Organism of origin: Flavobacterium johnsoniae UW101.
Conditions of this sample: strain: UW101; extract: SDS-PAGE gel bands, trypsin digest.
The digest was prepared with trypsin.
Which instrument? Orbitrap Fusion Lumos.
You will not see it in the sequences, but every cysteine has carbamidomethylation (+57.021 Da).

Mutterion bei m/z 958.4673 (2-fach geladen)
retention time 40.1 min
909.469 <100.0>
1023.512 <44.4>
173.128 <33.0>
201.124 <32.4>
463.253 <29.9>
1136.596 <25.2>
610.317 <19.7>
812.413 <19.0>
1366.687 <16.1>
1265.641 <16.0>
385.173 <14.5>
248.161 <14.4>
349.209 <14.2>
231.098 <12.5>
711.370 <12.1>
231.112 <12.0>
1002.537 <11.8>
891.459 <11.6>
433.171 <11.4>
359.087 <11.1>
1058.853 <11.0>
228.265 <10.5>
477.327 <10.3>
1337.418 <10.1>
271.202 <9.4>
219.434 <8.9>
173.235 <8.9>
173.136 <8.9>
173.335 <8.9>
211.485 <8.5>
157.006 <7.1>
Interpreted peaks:
y2 +TK	248.161
y3 +T	349.209
y4 +N	463.253
y5 +F	610.317
y6 +T	711.370
y7 +T	812.413
y8 +P	909.469
y9 +N	1023.512
y10 +I	1136.596
y11 +E	1265.641
y12 +T	1366.687
b2 +SL	201.124
y8-H2O	891.459
b4-H2O	385.173
a2	173.128
TE internal	231.098
Call: SLSDFTEINPTTFNTTK (0.99)
Monoisotopic mass: 1914.9211 Da
Error: -0.5 ppm
Matched intensity: 74%
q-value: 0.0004
Organism: Flavobacterium johnsoniae
Measured neutral mass: 1914.920 Da
Order taken from the database: S1-L2, S3-F5, T16-K17